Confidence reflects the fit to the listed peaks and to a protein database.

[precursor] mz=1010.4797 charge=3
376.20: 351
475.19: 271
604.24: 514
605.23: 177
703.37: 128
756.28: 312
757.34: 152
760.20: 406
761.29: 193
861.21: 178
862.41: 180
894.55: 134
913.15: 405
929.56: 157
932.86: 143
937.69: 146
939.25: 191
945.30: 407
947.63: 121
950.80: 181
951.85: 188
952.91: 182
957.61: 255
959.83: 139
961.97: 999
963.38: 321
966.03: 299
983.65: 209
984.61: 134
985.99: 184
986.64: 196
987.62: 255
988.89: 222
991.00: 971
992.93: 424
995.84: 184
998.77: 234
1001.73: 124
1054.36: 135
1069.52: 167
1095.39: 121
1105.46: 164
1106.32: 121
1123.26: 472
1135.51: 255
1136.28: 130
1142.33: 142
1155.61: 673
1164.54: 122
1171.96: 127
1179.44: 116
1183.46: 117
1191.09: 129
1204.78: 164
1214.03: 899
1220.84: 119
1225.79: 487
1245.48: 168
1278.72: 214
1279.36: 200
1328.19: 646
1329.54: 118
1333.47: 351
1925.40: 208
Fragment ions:
y1 376.20
y2 475.19
y3 604.24
y3 M+1 605.23
y4 703.37
b5 756.28
b5 M+1 757.34
y5 760.20
y5 M+1 761.29
y6 or y13²⁺ 861.21
b13²⁺ 913.15
y15-H3PO4²⁺ 959.83
b14²⁺ 963.38
y8 1105.46
y8 M+1 1106.32
b17²⁺ 1135.51
b8 1142.33
b21-H3PO4²⁺ 1278.72
y10 1333.47
Suggested sequence: (tmt)-QTPTVQEES(ph)EEEEVDETGVEVK(tmt), possible; alternatively (tmt)-QT(ph)PTVQEESEEEEVDETGVEVK(tmt), unlikely; alternatively (tmt)-QTPT(ph)VQEESEEEEVDETGVEVK(tmt), unlikely
The fragments leave the site open.
From protein: Nascent polypeptide-associated complex subunit alpha (Naca, Q60817)

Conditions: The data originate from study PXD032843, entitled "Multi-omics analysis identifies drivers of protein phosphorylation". Sampled organism(s): Mus musculus. Peptides were generated by digestion with trypsin. The peptide ions were fragmented by CID. The fragment scans are low resolution (about ±0.5 m/z).